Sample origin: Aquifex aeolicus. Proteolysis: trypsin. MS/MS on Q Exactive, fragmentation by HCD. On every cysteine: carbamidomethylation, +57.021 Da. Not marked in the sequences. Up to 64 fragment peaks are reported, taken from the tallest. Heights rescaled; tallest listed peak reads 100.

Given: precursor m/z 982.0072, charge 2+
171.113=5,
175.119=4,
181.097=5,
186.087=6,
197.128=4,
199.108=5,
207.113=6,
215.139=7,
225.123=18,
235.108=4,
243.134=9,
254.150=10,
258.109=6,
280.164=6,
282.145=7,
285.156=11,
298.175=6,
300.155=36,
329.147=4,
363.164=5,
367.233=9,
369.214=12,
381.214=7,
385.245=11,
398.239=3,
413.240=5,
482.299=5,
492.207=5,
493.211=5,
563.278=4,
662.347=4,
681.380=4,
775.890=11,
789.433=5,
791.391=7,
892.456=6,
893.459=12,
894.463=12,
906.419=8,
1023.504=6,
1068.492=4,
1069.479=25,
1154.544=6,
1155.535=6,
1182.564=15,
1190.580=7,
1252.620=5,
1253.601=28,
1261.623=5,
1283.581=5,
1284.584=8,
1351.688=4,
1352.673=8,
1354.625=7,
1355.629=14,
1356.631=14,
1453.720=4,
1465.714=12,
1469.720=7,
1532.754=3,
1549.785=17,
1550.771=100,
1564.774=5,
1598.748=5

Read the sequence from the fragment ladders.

Since the precursor at m/z 982.0072 has charge 2+, its neutral mass is 1962.000 Da.

y ladder (C-terminus first), start = water + proton (19.018):
y1 175.119: +156.101 = R
y 563.278: +388.159 = a gap, not read here
y 662.347: +99.069 = V
y 791.391: +129.044 = E
y 906.419: +115.028 = maybe D
y 1069.479: +163.060 = Y
y 1182.564: +113.085 = L/I
y 1253.601: +71.037 = A
y 1352.673: +99.072 = V
y 1453.720: +101.047 = T
y 1550.771: +97.051 = P
From: last y ion; to: whole peptide (MH+); difference: 412.24 = a gap, not read here

b series, N-terminal residue first, counted from a proton (1.007):
b2 243.134: +242.127 = a gap that may be E + L/I, or K + N (this step gives no order)
b3 300.155: +57.021 = G
b4 413.240: +113.085 = L/I

Combined: <242.127>GLPTVALY<115.028>EV<388.159>R. These steps give only the mass of each gap. Any L could be I.

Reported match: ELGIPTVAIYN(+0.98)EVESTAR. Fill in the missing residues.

Gap 242.127 -> EL (242.127)
Gap 115.028 -> N(+0.98) (115.027)
Gap 388.159 -> ESTA (388.159)
Its calculated mass is 1961.995 Da, and the precursor gives 1962.000.

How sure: 99%
Labelled peaks: 175.119 y1, 563.278 y5, 662.347 y6, 791.391 y7, 906.419 y8, 1069.479 y9, 1182.564 y10, 1253.601 y11, 1352.673 y12, 1453.720 y13, 1550.771 y14, 775.890 y14++, 243.134 b2, 300.155 b3, 413.240 b4, 1532.754 y14-H2O, 225.123 b2-H2O, 282.145 b3-H2O, 215.139 a2, 385.245 a4, 171.113 int(LG), 181.097 int(PT-H2O), 199.108 int(PT), 280.164 int(PTV-H2O), 298.175 int(PTV), 369.214 int(GIPT), 482.299 int(PTVAI)